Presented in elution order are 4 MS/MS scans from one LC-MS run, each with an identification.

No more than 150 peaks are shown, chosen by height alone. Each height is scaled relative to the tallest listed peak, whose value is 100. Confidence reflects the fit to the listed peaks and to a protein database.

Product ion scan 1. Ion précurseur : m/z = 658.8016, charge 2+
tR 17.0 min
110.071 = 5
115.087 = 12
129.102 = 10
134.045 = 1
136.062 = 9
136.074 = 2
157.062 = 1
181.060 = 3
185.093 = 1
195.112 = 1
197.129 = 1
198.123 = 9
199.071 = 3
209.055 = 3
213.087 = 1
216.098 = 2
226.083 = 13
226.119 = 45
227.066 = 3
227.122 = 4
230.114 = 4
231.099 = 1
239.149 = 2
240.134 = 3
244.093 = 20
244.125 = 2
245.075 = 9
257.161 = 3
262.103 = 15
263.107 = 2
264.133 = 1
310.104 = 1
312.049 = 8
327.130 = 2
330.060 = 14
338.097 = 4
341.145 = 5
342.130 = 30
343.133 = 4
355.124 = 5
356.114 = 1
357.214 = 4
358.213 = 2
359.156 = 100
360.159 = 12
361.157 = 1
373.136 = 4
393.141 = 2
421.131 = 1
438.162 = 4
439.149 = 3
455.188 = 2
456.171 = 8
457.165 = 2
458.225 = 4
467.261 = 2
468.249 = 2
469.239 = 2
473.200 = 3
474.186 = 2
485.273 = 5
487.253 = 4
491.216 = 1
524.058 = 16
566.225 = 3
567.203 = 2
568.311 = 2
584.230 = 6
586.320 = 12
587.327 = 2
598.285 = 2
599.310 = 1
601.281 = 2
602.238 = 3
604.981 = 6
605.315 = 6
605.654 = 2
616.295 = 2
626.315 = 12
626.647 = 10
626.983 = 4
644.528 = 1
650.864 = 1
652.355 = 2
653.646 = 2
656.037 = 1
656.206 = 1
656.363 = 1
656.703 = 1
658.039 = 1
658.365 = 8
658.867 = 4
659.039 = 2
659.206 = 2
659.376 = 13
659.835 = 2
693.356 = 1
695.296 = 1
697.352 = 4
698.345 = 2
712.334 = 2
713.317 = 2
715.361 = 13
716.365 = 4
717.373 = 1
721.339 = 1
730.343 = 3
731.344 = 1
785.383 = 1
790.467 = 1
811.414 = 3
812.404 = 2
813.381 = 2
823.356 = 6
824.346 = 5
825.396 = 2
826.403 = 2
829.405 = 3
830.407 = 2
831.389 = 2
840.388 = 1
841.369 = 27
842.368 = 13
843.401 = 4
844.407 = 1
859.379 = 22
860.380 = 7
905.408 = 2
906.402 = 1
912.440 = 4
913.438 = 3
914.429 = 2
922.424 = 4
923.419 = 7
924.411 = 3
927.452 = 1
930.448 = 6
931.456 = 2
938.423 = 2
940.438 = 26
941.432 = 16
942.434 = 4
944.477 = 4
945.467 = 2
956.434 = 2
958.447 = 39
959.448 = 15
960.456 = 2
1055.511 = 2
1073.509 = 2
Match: ENETQKEVPQD
Reliability: near certain
Modifications: none
Chemical formula: C53H85N15O24
Monoisotopic mass: 1315.5892 Da
Matched intensity: 62%
From protein: Small ribosomal subunit protein mS23 (MRPS23, Q9Y3D9)
Observed mass: 1315.589 Da
Peak identities:
  134.045 y1
  262.103 y2
  359.156 y3
  458.225 y4
  715.361 y6
  944.477 y8
  1073.509 y9
  244.093 b2
  373.136 b3
  474.186 b4
  602.238 b5
  730.343 b6
  859.379 b7
  958.447 b8
  1055.511 b9
  245.075 y2-NH3
  341.145 y3-H2O
  342.130 y3-NH3
  697.352 y6-H2O
  826.403 y7-NH3
  927.452 y8-NH3
  226.083 b2-H2O
  227.066 b2-NH3
  355.124 b3-H2O
  456.171 b4-H2O
  584.230 b5-H2O
  712.334 b6-H2O
  713.317 b6-NH3
  841.369 b7-H2O
  940.438 b8-H2O
  216.098 a2
  831.389 a7
  930.448 a8
  197.129 internal VP
  198.123 internal PQ-CO
  213.087 internal ET-H2O
  226.119 internal PQ
  230.114 internal TQ
  231.099 internal ET
  257.161 internal QK
  357.214 internal KEV
  473.200 internal NETQ
  485.273 internal QKEV
  487.253 internal ETQK
  227.122 internal PQ isotope
  263.107 y2 isotope
  343.133 y3-NH3 isotope
  360.159 y3 isotope
  716.365 y6 isotope
  717.373 y6 2nd isotope
  731.344 b6 isotope
  842.368 b7-H2O isotope
  860.380 b7 isotope
  931.456 a8 isotope
  959.448 b8 isotope
  960.456 b8 2nd isotope

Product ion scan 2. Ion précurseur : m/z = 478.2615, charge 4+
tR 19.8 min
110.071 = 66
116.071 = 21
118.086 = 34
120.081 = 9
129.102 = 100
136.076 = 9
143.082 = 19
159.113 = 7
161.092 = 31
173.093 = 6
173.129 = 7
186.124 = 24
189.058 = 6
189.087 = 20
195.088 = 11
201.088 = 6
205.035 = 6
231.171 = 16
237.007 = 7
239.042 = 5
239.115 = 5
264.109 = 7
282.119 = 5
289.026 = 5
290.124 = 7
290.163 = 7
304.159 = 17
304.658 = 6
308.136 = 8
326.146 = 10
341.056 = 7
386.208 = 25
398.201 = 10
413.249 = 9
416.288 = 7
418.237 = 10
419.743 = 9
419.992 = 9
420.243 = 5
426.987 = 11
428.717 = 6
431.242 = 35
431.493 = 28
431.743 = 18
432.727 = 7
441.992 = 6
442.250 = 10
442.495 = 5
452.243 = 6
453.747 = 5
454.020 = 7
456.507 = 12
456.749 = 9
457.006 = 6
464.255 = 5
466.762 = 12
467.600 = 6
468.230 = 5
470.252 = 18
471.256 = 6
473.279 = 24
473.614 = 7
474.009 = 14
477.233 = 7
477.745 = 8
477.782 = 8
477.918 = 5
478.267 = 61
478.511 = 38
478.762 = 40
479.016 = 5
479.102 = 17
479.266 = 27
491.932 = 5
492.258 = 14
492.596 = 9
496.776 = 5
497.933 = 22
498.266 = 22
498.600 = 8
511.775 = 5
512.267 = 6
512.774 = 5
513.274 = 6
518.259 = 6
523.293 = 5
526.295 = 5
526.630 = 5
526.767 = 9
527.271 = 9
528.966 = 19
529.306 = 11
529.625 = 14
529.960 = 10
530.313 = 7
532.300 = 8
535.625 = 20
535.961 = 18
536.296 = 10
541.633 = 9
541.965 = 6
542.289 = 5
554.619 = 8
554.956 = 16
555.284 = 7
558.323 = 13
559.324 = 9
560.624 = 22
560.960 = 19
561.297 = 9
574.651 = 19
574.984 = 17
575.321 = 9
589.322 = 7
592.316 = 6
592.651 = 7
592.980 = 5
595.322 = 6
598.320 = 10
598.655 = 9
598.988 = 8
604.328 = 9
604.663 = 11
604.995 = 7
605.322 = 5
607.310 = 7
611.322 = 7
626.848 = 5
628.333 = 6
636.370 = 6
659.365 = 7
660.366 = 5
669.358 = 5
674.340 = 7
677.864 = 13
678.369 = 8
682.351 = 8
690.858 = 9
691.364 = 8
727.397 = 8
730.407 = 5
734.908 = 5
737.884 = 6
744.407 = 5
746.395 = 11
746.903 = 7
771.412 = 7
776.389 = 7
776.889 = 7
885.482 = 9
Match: STHGKFHGTVKAENGKLV
Reliability: near certain
Modifications: none
Chemical formula: C84H136N26O25
Monoisotopic mass: 1909.0170 Da
Matched intensity: 35%
From protein: Glyceraldehyde-3-phosphate dehydrogenase (GAPDH, P04406)
Observed mass: 1909.017 Da
Peak identities:
  118.086 y1
  231.171 y2
  416.288 y4
  659.365 y6
  730.407 y7
  558.323 y11++
  626.848 y12++
  418.237 y12+++
  528.966 y15+++
  574.651 y16+++
  431.242 y16++++
  456.507 y17++++
  189.087 b2
  326.146 b3
  398.201 b7++
  526.767 b10++
  690.858 b13++
  776.389 b15++
  560.624 b16+++
  598.320 b17+++
  308.136 b3-H2O
  468.230 b9-H2O++
  518.259 b10-NH3++
  682.351 b13-NH3++
  161.092 a2
  474.009 precursor-NH3++++
  413.249 internal NGKL
  470.252 internal HGKF
  110.071 imm H
  120.081 imm F
  431.493 y16++++ isotope
  431.743 y16++++ 2nd isotope
  471.256 internal HGKF isotope
  527.271 b10++ isotope
  529.306 y15+++ isotope
  560.960 b16+++ isotope
  561.297 b16+++ 2nd isotope
  574.984 y16+++ isotope
  575.321 y16+++ 2nd isotope
  598.655 b17+++ isotope
  598.988 b17+++ 2nd isotope
  660.366 y6 isotope
  691.364 b13++ isotope
  776.889 b15++ isotope

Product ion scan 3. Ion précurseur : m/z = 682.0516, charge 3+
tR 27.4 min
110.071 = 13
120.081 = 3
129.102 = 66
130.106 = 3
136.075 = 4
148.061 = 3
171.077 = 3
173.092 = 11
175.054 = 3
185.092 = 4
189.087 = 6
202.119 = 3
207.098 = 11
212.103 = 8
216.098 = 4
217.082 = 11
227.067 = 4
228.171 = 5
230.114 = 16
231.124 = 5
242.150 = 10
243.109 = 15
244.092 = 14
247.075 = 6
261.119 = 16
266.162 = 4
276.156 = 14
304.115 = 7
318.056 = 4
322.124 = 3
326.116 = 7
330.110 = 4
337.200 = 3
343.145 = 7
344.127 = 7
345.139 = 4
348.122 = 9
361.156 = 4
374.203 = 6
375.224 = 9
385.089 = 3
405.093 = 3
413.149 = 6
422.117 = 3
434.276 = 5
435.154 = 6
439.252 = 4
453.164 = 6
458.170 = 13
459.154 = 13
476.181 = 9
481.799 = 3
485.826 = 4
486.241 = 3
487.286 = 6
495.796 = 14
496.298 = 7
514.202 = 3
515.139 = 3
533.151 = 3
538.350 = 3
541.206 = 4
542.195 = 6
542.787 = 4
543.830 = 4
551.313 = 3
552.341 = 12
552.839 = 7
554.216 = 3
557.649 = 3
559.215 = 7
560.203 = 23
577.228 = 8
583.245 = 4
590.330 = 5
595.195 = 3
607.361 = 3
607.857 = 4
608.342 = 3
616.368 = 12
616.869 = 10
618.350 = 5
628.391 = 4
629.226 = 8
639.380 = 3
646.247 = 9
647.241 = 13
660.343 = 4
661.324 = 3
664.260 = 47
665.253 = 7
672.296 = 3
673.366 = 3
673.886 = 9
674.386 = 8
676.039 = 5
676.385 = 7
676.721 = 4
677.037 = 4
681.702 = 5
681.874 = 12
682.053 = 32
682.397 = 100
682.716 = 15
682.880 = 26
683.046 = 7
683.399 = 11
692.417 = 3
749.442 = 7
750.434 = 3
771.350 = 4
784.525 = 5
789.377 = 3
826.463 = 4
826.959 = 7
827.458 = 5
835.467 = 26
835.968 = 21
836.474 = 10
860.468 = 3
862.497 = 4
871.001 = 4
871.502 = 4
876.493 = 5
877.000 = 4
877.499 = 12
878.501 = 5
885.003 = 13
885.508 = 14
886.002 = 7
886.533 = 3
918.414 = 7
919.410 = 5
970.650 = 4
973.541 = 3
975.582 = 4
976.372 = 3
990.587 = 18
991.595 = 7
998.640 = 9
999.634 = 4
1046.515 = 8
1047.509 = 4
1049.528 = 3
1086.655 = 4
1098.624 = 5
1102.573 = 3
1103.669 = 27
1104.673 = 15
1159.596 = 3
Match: RLTKTLATIKEQNGDVKE
Reliability: very likely
Modifications: none
Chemical formula: C87H154N26O30
Monoisotopic mass: 2043.1324 Da
Matched intensity: 18%
From protein: 26S proteasome non-ATPase regulatory subunit 12 (PSMD12, O00232)
Observed mass: 2043.133 Da
Peak identities:
  148.061 y1
  276.156 y2
  375.224 y3
  789.377 y7
  918.414 y8
  1046.515 y9
  1159.596 y10
  998.640 b9
  628.391 b11++
  692.417 b12++
  749.442 b13++
  835.467 b15++
  885.003 b16++
  434.276 b8-H2O++
  826.463 b15-H2O++
  826.959 b15-NH3++
  876.493 b16-NH3++
  682.053 precursor+++
  827.458 b15-NH3++ isotope
  835.968 b15++ isotope
  836.474 b15++ 2nd isotope
  877.000 b16-NH3++ isotope
  885.508 b16++ isotope
  886.002 b16++ 2nd isotope
  919.410 y8 isotope
  1047.509 y9 isotope

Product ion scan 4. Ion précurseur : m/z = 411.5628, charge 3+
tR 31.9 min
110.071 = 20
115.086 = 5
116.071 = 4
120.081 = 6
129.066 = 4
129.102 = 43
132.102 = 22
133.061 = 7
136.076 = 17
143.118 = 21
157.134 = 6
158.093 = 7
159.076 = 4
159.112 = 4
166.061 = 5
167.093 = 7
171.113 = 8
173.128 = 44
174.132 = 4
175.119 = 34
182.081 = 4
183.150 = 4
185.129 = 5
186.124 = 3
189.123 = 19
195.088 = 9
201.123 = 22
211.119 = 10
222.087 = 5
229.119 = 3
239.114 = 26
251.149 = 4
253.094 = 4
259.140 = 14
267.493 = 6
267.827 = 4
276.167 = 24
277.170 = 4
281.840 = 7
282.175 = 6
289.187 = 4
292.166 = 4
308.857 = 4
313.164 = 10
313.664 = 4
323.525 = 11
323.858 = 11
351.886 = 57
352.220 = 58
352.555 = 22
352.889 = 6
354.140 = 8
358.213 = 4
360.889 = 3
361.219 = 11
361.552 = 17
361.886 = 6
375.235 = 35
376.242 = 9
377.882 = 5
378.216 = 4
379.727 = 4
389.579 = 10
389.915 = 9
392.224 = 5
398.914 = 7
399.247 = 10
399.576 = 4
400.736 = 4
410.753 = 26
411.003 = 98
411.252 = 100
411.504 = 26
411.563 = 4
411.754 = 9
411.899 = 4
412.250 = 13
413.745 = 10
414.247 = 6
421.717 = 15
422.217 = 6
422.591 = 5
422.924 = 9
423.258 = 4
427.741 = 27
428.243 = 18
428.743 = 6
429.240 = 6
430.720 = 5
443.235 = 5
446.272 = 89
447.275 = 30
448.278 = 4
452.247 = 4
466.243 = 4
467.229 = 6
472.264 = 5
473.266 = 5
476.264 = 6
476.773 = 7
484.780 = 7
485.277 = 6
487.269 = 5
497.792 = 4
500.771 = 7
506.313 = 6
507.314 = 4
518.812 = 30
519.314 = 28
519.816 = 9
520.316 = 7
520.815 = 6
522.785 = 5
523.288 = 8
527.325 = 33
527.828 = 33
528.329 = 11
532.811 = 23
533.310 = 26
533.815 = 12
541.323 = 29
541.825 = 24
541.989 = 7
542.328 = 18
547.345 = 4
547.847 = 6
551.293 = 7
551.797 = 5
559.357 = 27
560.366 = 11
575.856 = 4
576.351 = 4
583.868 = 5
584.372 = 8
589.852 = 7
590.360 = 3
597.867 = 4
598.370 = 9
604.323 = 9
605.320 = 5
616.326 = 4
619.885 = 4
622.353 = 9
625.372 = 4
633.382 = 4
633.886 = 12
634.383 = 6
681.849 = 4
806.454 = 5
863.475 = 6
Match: THDLQKHLAGL
Reliability: very likely
Modifications: none
Chemical formula: C54H89N17O16
Monoisotopic mass: 1231.6673 Da
Matched intensity: 10%
From protein: Serpin H1 (SERPINH1, P50454)
Observed mass: 1231.667 Da
Peak identities:
  132.102 y1
  189.123 y2
  497.792 y9++
  377.882 y10+++
  239.114 b2
  354.140 b3
  467.229 b4
  430.720 b7++
  487.269 b8++
  522.785 b9++
  551.293 b10++
  171.113 y2-H2O
  421.717 b7-H2O++
  211.119 a2
  411.563 precursor+++
  110.071 imm H
  378.216 y10+++ isotope
  411.899 precursor+++ isotope
  422.217 b7-H2O++ isotope
  551.797 b10++ isotope

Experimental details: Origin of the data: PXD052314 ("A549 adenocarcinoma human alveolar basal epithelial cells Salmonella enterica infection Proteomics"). The study's record names Escherichia coli and Homo sapiens. Experimental condition: strain: A549; material: cells. No protease was used to prepare these peptides. Setup: Orbitrap Exploris 480, HCD.